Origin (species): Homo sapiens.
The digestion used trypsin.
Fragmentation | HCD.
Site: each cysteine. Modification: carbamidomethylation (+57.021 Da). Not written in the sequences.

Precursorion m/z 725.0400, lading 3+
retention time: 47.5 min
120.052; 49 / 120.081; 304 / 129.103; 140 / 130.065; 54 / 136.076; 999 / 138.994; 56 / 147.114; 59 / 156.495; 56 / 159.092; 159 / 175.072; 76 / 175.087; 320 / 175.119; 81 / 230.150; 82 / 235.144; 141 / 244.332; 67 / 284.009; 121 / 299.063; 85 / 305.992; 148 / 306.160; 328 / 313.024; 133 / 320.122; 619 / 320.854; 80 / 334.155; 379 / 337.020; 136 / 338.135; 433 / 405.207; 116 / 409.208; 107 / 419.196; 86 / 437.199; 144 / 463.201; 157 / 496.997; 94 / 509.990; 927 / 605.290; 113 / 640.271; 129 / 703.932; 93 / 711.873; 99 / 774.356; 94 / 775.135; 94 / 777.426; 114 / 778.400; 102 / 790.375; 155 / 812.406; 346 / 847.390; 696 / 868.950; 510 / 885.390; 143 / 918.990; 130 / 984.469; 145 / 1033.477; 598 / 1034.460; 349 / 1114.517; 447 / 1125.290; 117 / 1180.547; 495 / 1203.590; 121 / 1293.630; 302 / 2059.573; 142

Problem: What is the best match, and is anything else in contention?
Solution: SSYVITTKIFWGGQAETER 0.99

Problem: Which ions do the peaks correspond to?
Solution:
- 175.119: y1+
- 405.207: y3+
- 605.290: y5+
- 790.375: y7+
- 847.390: y8+
- 1033.477: y9+
- 1180.547: y10+
- 1293.630: y11+
- 812.406: y14++
- 868.950: y15++
- 175.072: b2+
- 338.135: b3+
- 437.199: b4+
- 320.122: b3-H2O+
- 419.196: b4-H2O+
- 711.873: b13-H2O++
- 409.208: a4+
- 230.150: int TK
- 306.160: int FW-CO
- 334.155: int FW
- 120.081: immonium F
- 136.076: immonium Y
- 159.092: immonium W

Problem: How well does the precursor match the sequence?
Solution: Referenced to the computed m/z of 725.0357, the error is +6.0 ppm.

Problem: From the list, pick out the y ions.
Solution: y1, y3, y5, y7, y8, y9, y10, y11, y14 and y15.

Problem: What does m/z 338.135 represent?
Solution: Assignment for m/z 338.135: b3+, i.e. the first 3 residues (SSY), charge 1+.

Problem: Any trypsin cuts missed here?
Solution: Total missed: 1 (after K8).